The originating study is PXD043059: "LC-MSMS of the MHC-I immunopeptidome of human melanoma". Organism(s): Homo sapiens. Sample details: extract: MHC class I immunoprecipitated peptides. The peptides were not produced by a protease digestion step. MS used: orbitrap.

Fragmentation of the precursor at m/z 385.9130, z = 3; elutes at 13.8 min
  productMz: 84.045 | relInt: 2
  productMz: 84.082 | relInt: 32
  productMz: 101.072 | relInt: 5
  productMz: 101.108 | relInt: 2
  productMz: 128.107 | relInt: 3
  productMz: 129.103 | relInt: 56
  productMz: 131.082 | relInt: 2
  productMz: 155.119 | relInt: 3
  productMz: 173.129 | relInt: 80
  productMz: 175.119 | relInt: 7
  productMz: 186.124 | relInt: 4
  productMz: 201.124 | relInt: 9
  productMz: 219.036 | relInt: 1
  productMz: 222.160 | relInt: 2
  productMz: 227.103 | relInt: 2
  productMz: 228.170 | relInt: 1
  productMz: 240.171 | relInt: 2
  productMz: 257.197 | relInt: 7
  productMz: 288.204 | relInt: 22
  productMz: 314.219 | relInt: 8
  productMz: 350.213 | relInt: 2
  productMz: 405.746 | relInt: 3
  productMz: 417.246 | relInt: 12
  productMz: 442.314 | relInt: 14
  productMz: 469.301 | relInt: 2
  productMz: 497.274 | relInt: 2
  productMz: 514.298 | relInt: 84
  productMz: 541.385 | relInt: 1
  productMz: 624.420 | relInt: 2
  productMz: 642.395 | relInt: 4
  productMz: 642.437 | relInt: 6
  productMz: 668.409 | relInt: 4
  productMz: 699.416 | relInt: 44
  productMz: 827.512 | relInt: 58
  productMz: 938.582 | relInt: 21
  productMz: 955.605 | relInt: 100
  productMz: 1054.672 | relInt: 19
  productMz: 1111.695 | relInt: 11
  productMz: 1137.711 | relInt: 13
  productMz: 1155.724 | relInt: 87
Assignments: 175.119 y1 +R, 288.204 y2 +L, 417.246 y3 +E, 514.298 y4 +P, 642.395 y5 +K, 699.416 y6 +G, 350.213 y6^2, 827.512 y7 +K, 955.605 y8 +K, 1054.672 y9 +V, 201.124 b2 +TV, 642.437 b6, 497.274 y4-NH3, 405.746 y7-NH3^2, 938.582 y8-NH3, 469.301 y8-H2O^2, 624.420 b6-H2O, 173.129 a2, 1155.724 precursor, 186.124 internal KG, 227.103 internal PE, 228.170 internal VK, 257.197 internal KK, 314.219 internal KKG, 442.314 internal KKGK, 84.045 imm. E-H2O, 84.082 imm. K-NH3, 101.108 imm. K
Likeliest peptide: TVKKGKPELR, very high, 99%
Molecular formula: C51H94N16O14
Explained intensity: 86%
Backbone bonds with an ion: 9 of 9
Neutral mass: 1154.717 Da
Residues the ladder does not order: none